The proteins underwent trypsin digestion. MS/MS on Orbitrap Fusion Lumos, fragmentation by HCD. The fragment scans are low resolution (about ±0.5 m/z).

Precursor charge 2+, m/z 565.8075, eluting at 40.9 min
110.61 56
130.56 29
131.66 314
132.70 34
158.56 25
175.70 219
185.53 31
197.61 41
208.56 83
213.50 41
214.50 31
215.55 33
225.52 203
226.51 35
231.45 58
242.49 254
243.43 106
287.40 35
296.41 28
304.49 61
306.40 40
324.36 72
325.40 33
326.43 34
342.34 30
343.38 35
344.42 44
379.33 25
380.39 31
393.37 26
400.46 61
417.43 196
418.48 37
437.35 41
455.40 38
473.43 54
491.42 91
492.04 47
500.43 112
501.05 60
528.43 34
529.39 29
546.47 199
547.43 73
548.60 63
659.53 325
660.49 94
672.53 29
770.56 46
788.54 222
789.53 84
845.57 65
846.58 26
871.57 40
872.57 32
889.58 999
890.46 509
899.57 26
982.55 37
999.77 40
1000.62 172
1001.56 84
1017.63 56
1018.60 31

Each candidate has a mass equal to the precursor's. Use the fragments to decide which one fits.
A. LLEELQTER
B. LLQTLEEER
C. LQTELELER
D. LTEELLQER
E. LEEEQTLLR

C. Matched b and y ions by option: 2 for A, 2 for B, 9 for C, 5 for D and 4 for E.

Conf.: firm
Peak assignments: 889.58: y7; 890.46: y7 M+1; 659.53: y5; 242.49: b2; 788.54: y6; 546.47: y4; 417.43: y3; 1000.62: y8-NH3; 500.43: y8-H2O²⁺; 660.49: y5 M+1; 1001.56: y8-NH3 M+1; 789.53: y6 M+1; 547.43: y4 M+1; 400.46: y3-NH3; 1017.63: y8; 770.56: y6-H2O; 871.57: y7-H2O; 455.40: b4-NH3; 418.48: y3 M+1; 343.38: b3; 326.43: b3-NH3; 528.43: y4-H2O; 1018.60: y8 M+1